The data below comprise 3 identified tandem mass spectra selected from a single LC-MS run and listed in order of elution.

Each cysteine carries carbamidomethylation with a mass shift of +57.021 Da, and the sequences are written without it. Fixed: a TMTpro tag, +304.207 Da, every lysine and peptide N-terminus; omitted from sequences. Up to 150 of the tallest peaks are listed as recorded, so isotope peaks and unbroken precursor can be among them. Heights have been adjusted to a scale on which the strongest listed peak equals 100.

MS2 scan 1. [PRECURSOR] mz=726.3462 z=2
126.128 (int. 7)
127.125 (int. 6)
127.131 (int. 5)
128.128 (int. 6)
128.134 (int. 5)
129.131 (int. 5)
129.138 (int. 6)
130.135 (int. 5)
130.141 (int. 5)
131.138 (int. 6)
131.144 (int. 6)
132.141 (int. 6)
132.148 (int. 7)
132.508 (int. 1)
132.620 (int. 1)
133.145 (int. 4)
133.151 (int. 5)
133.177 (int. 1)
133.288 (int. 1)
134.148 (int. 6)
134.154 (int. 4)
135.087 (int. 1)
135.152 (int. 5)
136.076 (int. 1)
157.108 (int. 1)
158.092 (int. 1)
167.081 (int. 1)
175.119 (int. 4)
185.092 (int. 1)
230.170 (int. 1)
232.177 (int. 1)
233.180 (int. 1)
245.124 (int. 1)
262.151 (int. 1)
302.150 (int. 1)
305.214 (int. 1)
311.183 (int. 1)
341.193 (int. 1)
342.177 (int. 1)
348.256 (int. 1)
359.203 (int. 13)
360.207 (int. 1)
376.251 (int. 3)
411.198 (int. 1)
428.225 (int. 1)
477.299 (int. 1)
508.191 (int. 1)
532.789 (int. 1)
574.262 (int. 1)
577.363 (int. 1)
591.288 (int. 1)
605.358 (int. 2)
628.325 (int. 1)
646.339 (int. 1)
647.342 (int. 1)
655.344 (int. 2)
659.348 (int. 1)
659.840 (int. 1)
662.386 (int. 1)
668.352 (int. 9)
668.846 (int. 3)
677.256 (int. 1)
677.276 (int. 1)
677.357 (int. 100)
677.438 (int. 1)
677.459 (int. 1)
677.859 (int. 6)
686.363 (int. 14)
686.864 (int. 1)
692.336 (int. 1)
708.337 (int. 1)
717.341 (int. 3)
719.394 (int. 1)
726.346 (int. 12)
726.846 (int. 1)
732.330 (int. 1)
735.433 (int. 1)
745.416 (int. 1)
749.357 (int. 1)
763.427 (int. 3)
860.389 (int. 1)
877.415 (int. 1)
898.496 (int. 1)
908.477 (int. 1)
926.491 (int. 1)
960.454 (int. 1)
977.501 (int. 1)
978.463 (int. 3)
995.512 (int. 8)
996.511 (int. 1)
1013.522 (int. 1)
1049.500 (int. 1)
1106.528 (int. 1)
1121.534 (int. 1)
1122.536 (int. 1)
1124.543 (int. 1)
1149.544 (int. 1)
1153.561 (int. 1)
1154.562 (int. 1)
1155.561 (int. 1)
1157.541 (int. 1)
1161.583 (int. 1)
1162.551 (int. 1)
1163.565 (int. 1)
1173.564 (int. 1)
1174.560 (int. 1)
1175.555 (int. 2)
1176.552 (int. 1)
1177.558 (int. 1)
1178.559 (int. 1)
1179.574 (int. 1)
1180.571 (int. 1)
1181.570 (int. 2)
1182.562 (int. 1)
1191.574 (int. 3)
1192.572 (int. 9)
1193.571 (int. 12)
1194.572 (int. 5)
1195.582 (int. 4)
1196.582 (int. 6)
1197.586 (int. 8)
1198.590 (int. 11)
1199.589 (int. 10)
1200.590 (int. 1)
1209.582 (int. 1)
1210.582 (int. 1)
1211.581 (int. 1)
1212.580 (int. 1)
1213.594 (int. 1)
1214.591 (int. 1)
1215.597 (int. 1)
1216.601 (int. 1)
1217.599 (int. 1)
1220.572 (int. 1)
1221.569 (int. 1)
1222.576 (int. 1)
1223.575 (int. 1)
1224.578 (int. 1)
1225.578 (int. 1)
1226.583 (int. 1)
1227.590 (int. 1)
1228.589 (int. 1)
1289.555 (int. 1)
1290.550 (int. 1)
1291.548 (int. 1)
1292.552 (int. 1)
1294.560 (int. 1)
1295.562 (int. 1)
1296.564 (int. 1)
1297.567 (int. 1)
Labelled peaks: 126.13: reporter ion, 127.13: reporter ion, 127.13: reporter ion, 128.13: reporter ion, 128.13: reporter ion, 129.13: reporter ion, 129.14: reporter ion, 130.14: reporter ion, 130.14: reporter ion, 131.14: reporter ion, 131.14: reporter ion, 132.14: reporter ion, 132.15: reporter ion, 133.15: reporter ion, 133.15: reporter ion, 134.15: reporter ion, 134.15: reporter ion, 135.15: reporter ion, 136.08: Imm-Y, 157.11: y1-H2O, 158.09: y1-NH3, 167.08: int PS-H2O, 175.12: y1, 185.09: int PS, 245.12: y2-NH3, 262.15: y2, 305.21: cleaved tag, 341.19: y3-H2O, 342.18: y3-NH3, 348.26: a1, 359.20: y3, 360.21: y3+i, 376.25: b1, 428.23: y4-H3PO4, 477.30: b2, 508.19: y4-H2O, 577.36: a3, 591.29: y5-H3PO4, 605.36: b3, 662.39: b4, 677.36: p-H3PO4^2, 677.86: p-H3PO4^2+i, 692.34: y6-H3PO4, 717.34: p-H2O^2, 726.35: p^2, 726.85: p^2+i, 735.43: a5, 745.42: b5-H2O, 749.36: y7-H3PO4, 763.43: b5, 877.42: y8-H3PO4, 898.50: a6, 908.48: b6-H2O, 926.49: b6, 978.46: y9-H3PO4, 995.51: b7-H3PO4, 996.51: b7-H3PO4+i
Shortlist:
1. ATQGTYS(+79.97)PSR (99%)
Share of listed intensity explained: 65%; Cleavages seen: 9 of 9; Source protein: Protein crumbs homolog 1 (CRB1, P82279); Residues: 1374-1383

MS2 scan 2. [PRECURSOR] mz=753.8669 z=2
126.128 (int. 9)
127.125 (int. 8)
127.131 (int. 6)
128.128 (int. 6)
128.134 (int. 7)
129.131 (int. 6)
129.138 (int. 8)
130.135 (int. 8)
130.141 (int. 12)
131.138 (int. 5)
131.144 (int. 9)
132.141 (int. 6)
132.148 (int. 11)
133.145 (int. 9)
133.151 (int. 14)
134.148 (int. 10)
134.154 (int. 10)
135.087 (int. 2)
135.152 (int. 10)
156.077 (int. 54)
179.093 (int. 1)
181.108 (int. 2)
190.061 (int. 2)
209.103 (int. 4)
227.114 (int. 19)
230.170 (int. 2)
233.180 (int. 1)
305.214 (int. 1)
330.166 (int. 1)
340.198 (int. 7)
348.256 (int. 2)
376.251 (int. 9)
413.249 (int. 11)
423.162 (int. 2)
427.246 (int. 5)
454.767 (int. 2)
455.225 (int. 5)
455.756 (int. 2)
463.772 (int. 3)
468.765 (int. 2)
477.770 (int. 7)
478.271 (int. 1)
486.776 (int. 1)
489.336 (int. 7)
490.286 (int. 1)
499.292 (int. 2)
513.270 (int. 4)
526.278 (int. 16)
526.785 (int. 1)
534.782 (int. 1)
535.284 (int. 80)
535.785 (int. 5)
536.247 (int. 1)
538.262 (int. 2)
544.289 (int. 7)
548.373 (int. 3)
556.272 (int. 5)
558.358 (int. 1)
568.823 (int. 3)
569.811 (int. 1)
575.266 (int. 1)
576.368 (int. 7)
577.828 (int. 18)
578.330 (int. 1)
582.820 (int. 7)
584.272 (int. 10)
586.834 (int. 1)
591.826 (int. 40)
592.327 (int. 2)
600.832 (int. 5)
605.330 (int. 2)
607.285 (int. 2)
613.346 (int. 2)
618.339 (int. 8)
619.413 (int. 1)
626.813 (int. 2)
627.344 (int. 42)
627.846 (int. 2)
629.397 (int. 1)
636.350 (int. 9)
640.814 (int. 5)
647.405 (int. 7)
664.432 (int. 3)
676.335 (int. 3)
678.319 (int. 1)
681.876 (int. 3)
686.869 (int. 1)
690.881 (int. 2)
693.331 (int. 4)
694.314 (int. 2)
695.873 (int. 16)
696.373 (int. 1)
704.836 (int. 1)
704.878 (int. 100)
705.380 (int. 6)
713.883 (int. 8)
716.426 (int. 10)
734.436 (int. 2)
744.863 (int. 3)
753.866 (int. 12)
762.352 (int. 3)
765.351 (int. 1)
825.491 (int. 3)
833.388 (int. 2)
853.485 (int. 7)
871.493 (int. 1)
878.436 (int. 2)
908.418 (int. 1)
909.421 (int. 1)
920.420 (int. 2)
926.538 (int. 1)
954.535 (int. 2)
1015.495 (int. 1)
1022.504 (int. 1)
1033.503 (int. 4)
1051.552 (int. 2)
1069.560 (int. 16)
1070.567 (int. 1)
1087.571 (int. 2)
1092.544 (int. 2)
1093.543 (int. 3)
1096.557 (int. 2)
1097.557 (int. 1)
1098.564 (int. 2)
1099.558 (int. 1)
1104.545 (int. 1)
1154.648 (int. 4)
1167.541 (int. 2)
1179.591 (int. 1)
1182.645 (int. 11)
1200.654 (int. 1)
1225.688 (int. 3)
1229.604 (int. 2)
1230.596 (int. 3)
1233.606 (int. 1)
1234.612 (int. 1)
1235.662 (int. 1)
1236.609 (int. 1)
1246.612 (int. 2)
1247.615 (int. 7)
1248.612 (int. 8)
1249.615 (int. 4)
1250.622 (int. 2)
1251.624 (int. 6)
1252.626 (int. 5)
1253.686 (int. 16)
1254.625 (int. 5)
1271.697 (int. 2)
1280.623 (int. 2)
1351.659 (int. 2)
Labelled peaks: 126.13: reporter ion, 127.13: reporter ion, 127.13: reporter ion, 128.13: reporter ion, 128.13: reporter ion, 129.13: reporter ion, 129.14: reporter ion, 130.14: reporter ion, 130.14: reporter ion, 131.14: reporter ion, 131.14: reporter ion, 132.14: reporter ion, 132.15: reporter ion, 133.15: reporter ion, 133.15: reporter ion, 134.15: reporter ion, 134.15: reporter ion, 135.15: reporter ion, 156.08: y1, 209.10: y2-H2O, 227.11: y2, 305.21: cleaved tag, 330.17: int TDL, 340.20: y3, 348.26: a1, 376.25: b1, 427.25: b6-H3PO4^2, 455.23: y4, 477.77: b7-H3PO4^2, 478.27: b7-H3PO4^2+i, 489.34: b2, 535.28: b8-H3PO4^2, 535.79: b8-H3PO4^2+i, 538.26: y5-H2O, 548.37: a3, 556.27: y5, 558.36: b3-H2O, 575.27: b8-H2O^2, 576.37: b3, 584.27: b8^2, 591.83: b9-H3PO4^2, 592.33: b9-H3PO4^2+i, 619.41: a4, 627.34: b10-H3PO4^2, 627.85: b10-H3PO4^2+i, 629.40: b4-H2O, 640.81: b9^2, 647.41: b4, 676.34: b10^2, 693.33: y6, 704.88: p-H3PO4^2, 705.38: p-H3PO4^2+i, 716.43: b5-H3PO4, 744.86: p-H2O^2, 753.87: p^2, 762.35: y7-H3PO4, 833.39: y8-H3PO4, 853.49: b6-H3PO4, 920.42: y9-H3PO4, 954.54: b7-H3PO4, 1033.50: y10-H3PO4, 1069.56: b8-H3PO4, 1070.57: b8-H3PO4+i, 1167.54: b8, 1182.65: b9-H3PO4, 1252.63: a9, 1253.69: b10-H3PO4, 1280.62: b9, 1351.66: b10
Shortlist:
1. ALSAS(+79.97)HTDLAH (98%)
Share of listed intensity explained: 74%; Cleavages seen: 10 of 10

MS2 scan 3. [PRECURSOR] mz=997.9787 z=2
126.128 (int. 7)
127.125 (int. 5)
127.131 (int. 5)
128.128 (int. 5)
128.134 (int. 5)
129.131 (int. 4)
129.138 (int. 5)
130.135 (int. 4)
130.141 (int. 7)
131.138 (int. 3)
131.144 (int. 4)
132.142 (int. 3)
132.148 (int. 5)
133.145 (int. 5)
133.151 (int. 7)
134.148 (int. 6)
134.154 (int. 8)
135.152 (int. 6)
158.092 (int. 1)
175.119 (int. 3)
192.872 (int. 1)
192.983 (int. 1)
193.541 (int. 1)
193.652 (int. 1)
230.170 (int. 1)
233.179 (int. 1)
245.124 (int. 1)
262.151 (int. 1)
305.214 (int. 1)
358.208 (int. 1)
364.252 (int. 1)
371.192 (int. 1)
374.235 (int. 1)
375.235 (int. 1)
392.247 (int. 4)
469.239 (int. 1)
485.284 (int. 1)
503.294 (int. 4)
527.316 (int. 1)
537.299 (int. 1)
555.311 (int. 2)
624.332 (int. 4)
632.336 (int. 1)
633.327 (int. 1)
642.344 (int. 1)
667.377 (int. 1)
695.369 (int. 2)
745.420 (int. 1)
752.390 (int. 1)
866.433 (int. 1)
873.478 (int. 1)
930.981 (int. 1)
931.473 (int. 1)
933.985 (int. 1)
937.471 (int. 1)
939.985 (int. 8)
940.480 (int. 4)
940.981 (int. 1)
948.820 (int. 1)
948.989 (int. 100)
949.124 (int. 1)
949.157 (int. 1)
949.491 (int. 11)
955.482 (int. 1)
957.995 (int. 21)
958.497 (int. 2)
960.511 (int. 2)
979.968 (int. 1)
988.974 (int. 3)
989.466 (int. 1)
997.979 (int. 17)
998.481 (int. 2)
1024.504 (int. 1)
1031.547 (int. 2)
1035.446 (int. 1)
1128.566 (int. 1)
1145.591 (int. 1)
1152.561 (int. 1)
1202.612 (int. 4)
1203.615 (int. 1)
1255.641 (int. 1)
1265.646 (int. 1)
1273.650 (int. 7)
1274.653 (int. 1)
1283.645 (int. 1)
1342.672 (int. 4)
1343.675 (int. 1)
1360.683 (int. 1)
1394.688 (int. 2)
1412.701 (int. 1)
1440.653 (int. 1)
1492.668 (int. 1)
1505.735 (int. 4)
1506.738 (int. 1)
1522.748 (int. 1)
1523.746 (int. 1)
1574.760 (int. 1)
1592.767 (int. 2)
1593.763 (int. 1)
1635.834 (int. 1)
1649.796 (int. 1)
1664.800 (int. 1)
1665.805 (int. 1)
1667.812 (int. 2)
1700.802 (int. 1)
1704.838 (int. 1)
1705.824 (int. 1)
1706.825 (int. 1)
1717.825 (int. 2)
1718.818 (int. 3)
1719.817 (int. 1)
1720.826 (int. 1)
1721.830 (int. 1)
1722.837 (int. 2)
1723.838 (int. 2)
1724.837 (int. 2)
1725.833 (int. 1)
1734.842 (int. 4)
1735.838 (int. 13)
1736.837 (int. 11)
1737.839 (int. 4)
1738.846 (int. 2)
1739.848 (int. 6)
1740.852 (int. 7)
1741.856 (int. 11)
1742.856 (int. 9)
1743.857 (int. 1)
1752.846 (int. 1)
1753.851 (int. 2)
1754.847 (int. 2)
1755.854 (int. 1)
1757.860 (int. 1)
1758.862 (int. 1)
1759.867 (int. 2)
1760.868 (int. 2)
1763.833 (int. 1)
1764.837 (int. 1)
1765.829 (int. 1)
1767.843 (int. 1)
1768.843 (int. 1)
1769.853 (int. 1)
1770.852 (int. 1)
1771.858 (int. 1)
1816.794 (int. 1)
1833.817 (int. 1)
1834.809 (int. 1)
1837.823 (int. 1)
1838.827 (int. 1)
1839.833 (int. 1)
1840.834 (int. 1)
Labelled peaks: 126.13: reporter ion, 127.13: reporter ion, 127.13: reporter ion, 128.13: reporter ion, 128.13: reporter ion, 129.13: reporter ion, 129.14: reporter ion, 130.14: reporter ion, 130.14: reporter ion, 131.14: reporter ion, 131.14: reporter ion, 132.14: reporter ion, 132.15: reporter ion, 133.15: reporter ion, 133.15: reporter ion, 134.15: reporter ion, 134.15: reporter ion, 135.15: reporter ion, 158.09: y1-NH3, 175.12: y1, 245.12: y2-NH3, 262.15: y2, 305.21: cleaved tag, 358.21: y3-NH3, 364.25: a1, 371.19: int QLE, 375.24: y3, 392.25: b1, 485.28: y4-H2O, 503.29: y4, 527.32: a2, 537.30: b2-H2O, 555.31: b2, 624.33: b3-H3PO4, 632.34: y5, 695.37: b4-H3PO4, 745.42: y6, 752.39: b5-H3PO4, 866.43: b6-H3PO4, 873.48: y7, 937.47: b7-H3PO4, 948.99: p-H3PO4^2, 949.49: p-H3PO4^2+i, 960.51: y8, 988.97: p-H2O^2, 997.98: p^2, 998.48: p^2+i, 1024.50: b8-H3PO4, 1031.55: y9, 1035.45: b7, 1128.57: y10-NH3, 1145.59: y10, 1152.56: b9-H3PO4, 1202.61: y11, 1203.62: y11+i, 1255.64: y12-H2O, 1265.65: b10-H3PO4, 1273.65: y12, 1274.65: y12+i, 1342.67: y13-H3PO4, 1343.68: y13-H3PO4+i, 1394.69: b11-H3PO4, 1440.65: y13, 1492.67: b11, 1505.74: y14-H3PO4, 1506.74: y14-H3PO4+i, 1522.75: b12-H3PO4, 1523.75: b12-H3PO4+i, 1635.83: b13-H3PO4
Shortlist:
1. SYS(+79.97)AGNASQLEQLSR (99%)
Share of listed intensity explained: 65%; Cleavages seen: 14 of 14; Source protein: KN motif and ankyrin repeat domain-containing protein 1 (KANK1, Q14678); Residues: 323-337

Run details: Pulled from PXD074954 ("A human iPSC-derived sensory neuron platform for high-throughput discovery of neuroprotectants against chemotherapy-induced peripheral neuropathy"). Organism of origin: Homo sapiens. The study builds a human iPSC-derived sensory neuron model of paclitaxel-induced axon degeneration and screens kinase inhibitors for neuroprotection, identifying STE20 kinases (MAP4K4, MINK1, TNIK) as targets. This dataset holds the 24 high-pH reversed-phase fractions of one TMTpro 18plex phosphoproteome multiplex, in which the compared conditions are mixed within each run. Experimental condition: run type: fraction series; extract: Fe-NTA phosphopeptide enrichment; fraction: 11. enzyme=trypsin. How were the spectra acquired? On Orbitrap Ascend, using HCD.